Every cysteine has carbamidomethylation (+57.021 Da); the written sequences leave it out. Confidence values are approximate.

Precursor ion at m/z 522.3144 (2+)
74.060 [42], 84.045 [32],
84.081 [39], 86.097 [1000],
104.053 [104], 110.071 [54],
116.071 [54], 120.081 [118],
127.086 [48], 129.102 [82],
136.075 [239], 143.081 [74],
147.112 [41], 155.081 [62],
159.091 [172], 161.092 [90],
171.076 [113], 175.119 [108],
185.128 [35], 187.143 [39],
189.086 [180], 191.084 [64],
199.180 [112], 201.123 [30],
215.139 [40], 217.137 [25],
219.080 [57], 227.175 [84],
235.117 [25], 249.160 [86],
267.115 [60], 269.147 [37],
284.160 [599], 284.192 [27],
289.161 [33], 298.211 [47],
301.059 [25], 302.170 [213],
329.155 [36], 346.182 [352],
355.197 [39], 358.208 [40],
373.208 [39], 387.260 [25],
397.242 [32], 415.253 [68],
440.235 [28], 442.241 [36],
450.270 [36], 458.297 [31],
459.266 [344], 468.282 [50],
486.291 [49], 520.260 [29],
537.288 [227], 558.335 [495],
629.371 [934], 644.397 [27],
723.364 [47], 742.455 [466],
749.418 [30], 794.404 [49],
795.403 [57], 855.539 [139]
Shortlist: {"STLLAVLGNR": "99%"}
Modifications: none; Intensity explained: 72%; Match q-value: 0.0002; Measured neutral mass: 1042.614 Da; Stretches of unproven order: S1-T2
Marked peaks:
74.060 → imm T
86.097 → imm L/I
161.092 → a2
171.076 → b2-H2O
175.119 → y1
185.128 → internal-LA
187.143 → internal-TL-CO
189.086 → b2
199.180 → internal-LL-CO
215.139 → internal-TL
227.175 → internal-LL
284.160 → b3-H2O
289.161 → y2
298.211 → internal-LLA
302.170 → b3
329.155 → y3-NH3
346.182 → y3
387.260 → a4
397.242 → b4-H2O
415.253 → b4
442.241 → y4-NH3
458.297 → a5
459.266 → y4
468.282 → b5-H2O
486.291 → b5
558.335 → y5
629.371 → y6
742.455 → y7
855.539 → y8

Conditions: Experimental condition: material: salivary glands (mature females); extract: soluble protein, trypsin digest. Proteolysis was carried out with trypsin. Spectra from Q Exactive Plus.